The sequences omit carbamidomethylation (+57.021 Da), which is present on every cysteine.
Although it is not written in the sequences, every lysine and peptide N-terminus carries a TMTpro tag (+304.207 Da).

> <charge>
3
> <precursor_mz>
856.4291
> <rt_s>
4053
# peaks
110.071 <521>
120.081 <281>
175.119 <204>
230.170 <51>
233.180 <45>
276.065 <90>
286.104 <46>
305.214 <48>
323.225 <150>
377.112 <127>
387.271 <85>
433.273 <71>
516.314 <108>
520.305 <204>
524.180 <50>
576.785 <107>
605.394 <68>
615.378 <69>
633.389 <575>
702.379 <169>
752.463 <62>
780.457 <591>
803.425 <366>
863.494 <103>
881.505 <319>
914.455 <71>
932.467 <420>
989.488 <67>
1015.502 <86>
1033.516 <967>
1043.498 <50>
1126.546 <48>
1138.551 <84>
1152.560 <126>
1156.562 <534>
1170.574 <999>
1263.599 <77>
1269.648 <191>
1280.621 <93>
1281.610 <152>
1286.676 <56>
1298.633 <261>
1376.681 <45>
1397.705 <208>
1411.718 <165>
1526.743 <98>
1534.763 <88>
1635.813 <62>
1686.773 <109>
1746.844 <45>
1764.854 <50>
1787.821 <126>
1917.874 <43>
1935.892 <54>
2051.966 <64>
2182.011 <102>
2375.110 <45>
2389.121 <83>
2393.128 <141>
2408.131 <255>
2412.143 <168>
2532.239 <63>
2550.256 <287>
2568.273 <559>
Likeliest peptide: GASLFTCDLQHTETGEEVLR
Reliability: firm, 99%
Also possible: none
Calculated monoisotopic mass: 2566.2658 Da
Cleavages seen: 16 of 19
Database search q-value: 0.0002
Protein's organism: Rattus norvegicus
Precursor neutral mass: 2566.265 Da
Residues whose order the peaks leave open: G1-A2, G15-E16, V18-L19
Assigned peaks:
1170.574  y10+
1033.516  y9+
780.457  b5+
633.389  b4+
1156.562  b8+
110.071  Imm-H
932.467  y8+
803.425  y7+
881.505  b6+
120.081  Imm-F
1298.633  y11+
1397.705  b10+
175.119  y1+
520.305  b3+
1269.648  b9+
702.379  y6+
1411.718  y12+
1281.610  y11-NH3+
377.112  internal TCD
1152.560  y10-H2O+
1787.821  y15+
1686.773  y14+
516.314  y4+
576.785  y10-H2O++
863.494  b6-H2O+
1526.743  y13+
1280.621  y11-H2O+
276.065  internal CD
1534.763  b11+
1015.502  y9-H2O+
387.271  y3+
1138.551  b8-H2O+
914.455  y8-H2O+
433.273  b2+
615.378  b4-H2O+
605.394  a4+
2051.966  b16+
752.463  a5+
1635.813  b12+
524.180  internal FTCD
1764.854  b13+
305.214  cleaved tag
1746.844  b13-H2O+
1917.874  y16-NH3+

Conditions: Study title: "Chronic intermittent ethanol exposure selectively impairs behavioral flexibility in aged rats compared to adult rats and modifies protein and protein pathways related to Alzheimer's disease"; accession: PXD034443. Sample: Rattus norvegicus. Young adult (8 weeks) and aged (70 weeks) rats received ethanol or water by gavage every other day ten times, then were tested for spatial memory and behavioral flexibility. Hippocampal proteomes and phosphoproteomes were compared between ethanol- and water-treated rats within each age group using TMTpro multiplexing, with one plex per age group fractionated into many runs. Sample details: material: hippocampus; time: aged (70 weeks old at start); tmt mix: ethanol gavage and water gavage rats; fraction: 20. Digest: trypsin. The instrument used was Q Exactive HF.